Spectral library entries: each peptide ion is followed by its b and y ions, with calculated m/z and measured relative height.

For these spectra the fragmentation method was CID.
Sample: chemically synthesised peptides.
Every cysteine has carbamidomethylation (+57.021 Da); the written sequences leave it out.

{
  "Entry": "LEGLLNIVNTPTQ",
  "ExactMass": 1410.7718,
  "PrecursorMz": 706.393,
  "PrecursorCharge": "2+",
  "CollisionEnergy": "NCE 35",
  "masses": [243.134,248.124,300.155,345.177,413.239,446.225,526.324,560.267,640.366,659.336,753.451,772.420,852.519,886.463,966.562,999.547,1067.609,1265.710],
  "heights": [10,20,20,280,30,200,100,400,160,1000,770,160,390,140,190,50,320,110],
  "ion": ["b(2)","y(2)","b(3)","y(3)","b(4)","y(4)","b(5)","y(5)","b(6)","y(6)","b(7)","y(7)","b(8)","y(8)","b(9)","y(9)","b(10)","b(12)"]
}

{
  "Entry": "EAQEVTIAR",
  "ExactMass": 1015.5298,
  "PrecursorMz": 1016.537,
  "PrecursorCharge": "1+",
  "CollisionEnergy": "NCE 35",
  "masses": [329.146,359.240,458.188,460.288,557.257,559.356,658.304,688.399,771.388,816.457,842.425,887.495],
  "heights": [50,30,30,80,100,540,40,70,30,80,30,1000],
  "ion": ["b(3)","y(3)","b(4)","y(4)","b(5)","y(5)","b(6)","y(6)","b(7)","y(7)","b(8)","y(8)"]
}

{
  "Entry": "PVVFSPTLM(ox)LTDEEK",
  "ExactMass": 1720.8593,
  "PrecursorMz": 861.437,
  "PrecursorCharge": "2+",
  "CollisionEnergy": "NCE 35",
  "masses": [296.197,405.198,443.265,520.225,530.297,548.266,596.792,621.273,627.350,640.308,713.842,728.398,734.357,763.376,812.911,841.482,881.392,988.517,994.476,1095.524,1101.601,1192.577,1202.649,1279.609,1317.676,1426.677,1446.719,1525.745,1575.761],
  "heights": [140,20,100,40,190,20,80,50,20,60,30,20,80,160,30,40,100,50,50,60,40,1000,30,560,40,420,30,190,40],
  "ion": ["b(3)","y(3)","b(4)","y(4)","b(5)","y(9)²⁺","y(10)²⁺","y(5)","b(6)","y(11)²⁺","y(12)²⁺","b(7)","y(6)","y(13)²⁺","y(14)²⁺","b(8)","y(7)","b(9)","y(8)","y(9)","b(10)","y(10)","b(11)","y(11)","b(12)","y(12)","b(13)","y(13)","b(14)"]
}

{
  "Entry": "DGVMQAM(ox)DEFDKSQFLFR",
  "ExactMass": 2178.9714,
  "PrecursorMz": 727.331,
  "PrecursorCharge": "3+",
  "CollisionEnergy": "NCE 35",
  "masses": [272.124,322.187,403.165,435.271,463.266,520.780,531.223,582.340,594.314,602.260,658.835,692.281,710.398,716.349,789.867,797.430,799.827,825.385,864.323,873.361,889.414,954.935,993.365,1003.437,1004.469,1255.461],
  "heights": [110,40,30,30,20,20,30,80,40,30,20,40,110,60,140,30,40,450,20,20,440,1000,10,10,20,10],
  "ion": ["b(3)","y(2)","b(4)","y(3)","y(7)²⁺","y(8)²⁺","b(5)","y(4)","y(9)²⁺","b(6)","y(10)²⁺","b(12)²⁺","y(5)","y(11)²⁺","y(12)²⁺","y(6)","b(14)²⁺","y(13)²⁺","b(8)","b(15)²⁺","y(14)²⁺","y(15)²⁺","b(9)","b(17)²⁺","y(16)²⁺","b(11)"]
}

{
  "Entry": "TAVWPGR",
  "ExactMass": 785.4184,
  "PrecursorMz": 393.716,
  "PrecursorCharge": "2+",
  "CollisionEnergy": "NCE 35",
  "masses": [173.092,175.119,258.140,272.160,307.674,329.193,343.193,458.240,515.273,614.341,685.378],
  "heights": [440,10,10,400,1000,460,20,210,940,930,10],
  "ion": ["b(2)","y(1)","y(4)²⁺","b(3)","y(5)²⁺","y(3)","y(6)²⁺","b(4)","y(4)","y(5)","y(6)"]
}

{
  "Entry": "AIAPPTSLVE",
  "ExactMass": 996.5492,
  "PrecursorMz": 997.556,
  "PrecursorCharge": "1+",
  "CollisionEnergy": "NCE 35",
  "masses": [551.319,638.351,742.398,751.435,813.435,850.503],
  "heights": [10,60,1000,210,170,320],
  "ion": ["b(6)","b(7)","y(7)","b(8)","y(8)","b(9)"]
}

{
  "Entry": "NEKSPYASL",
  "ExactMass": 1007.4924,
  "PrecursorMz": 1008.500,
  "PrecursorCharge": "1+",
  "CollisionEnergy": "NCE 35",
  "masses": [372.188,453.234,459.220,550.287,556.273,637.319,719.336,765.414,790.373,877.405,894.457],
  "heights": [140,10,640,1000,20,770,250,570,810,560,100],
  "ion": ["b(3)","y(4)","b(4)","y(5)","b(5)","y(6)","b(6)","y(7)","b(7)","b(8)","y(8)"]
}

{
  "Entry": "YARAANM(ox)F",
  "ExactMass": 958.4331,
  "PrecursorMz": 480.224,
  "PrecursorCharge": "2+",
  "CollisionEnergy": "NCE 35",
  "masses": [166.086,235.108,267.145,313.122,324.167,391.209,397.684,427.165,462.246,498.202,533.283,569.239,647.326,725.340,794.361,796.377],
  "heights": [120,60,20,150,10,120,1000,200,120,20,220,80,200,160,250,30],
  "ion": ["y(1)","b(2)","b(5)²⁺","y(2)","b(6)²⁺","b(3)","b(7)²⁺","y(3)","b(4)","y(4)","b(5)","y(5)","b(6)","y(6)","b(7)","y(7)"]
}

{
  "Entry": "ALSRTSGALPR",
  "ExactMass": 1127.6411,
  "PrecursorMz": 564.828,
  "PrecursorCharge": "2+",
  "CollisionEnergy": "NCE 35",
  "masses": [175.119,185.128,272.160,385.256,428.262,429.246,456.293,472.767,477.772,513.314,529.309,600.346,673.363,701.394,744.400,857.484,954.537],
  "heights": [73,49,219,98,122,98,98,122,24,171,73,293,24,585,219,1000,146],
  "ion": ["y(1)","b(2)","b(3)","y(3)","b(4)","b(9)²⁺","y(4)","y(9)²⁺","b(10)²⁺","y(5)","b(5)","y(6)","b(7)","y(7)","b(8)","b(9)","b(10)"]
}

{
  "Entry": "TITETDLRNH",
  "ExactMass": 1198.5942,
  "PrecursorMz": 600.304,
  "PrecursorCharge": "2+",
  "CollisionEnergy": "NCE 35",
  "masses": [215.139,270.120,316.187,378.193,426.221,442.715,445.229,493.239,522.770,539.305,546.277,549.781,654.332,661.304,755.379,884.422,930.489,985.470,1044.532],
  "heights": [80,50,60,50,80,30,30,1000,20,310,30,50,150,70,260,130,80,430,130],
  "ion": ["b(2)","y(2)","b(3)","y(6)²⁺","y(3)","y(7)²⁺","b(4)","y(8)²⁺","b(9)²⁺","y(4)","b(5)","y(9)²⁺","y(5)","b(6)","y(6)","y(7)","b(8)","y(8)","b(9)"]
}

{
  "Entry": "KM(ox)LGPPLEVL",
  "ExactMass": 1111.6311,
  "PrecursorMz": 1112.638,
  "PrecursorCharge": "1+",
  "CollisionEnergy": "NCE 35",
  "masses": [543.296,570.350,667.403,724.424,753.433,837.508,882.475,981.544,984.543],
  "heights": [10,20,880,250,170,250,420,1000,230],
  "ion": ["b(5)","y(5)","y(6)","y(7)","b(7)","y(8)","b(8)","b(9)","y(9)"]
}